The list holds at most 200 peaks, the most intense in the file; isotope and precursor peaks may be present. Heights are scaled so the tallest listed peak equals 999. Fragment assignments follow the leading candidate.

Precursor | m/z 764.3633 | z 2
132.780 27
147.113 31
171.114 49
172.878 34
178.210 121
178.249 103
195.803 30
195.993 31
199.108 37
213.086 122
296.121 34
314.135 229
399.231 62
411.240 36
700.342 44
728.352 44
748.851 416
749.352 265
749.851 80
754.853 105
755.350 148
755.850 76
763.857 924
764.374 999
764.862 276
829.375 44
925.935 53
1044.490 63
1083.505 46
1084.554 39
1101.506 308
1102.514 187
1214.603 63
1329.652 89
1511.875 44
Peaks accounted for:
147.113,y1 +K
728.352,y6
1044.490,y10
1101.506,y11 +G
1214.603,y12 +I
199.108,b2 +TP
314.135,b3 +D
1083.505,y11-H2O
296.121,b3-H2O
171.114,a2
755.350,precursor-H2O++
213.086,int. PD
755.850,precursor-H2O++ iso1
1102.514,y11 iso1
Putative peptide: TPDIGGSATTTDYTK
Reliability: very likely, 90%
PTMs: none
Molecular formula: C64H102N16O27
Bond coverage: 6 of 14
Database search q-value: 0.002
Protein: Uncharacterized protein (I4F81_003618, A0ACC3BSN9)
Residues the ladder does not order: T1-P2, G6-T9, T10-T14

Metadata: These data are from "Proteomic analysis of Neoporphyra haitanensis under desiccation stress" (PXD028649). Species: Pyropia haitanensis. Sample conditions: material: thalli; treatment: desiccation to 5% relative water content. Protease: trypsin. How were the spectra acquired? On Orbitrap Fusion Lumos, using HCD.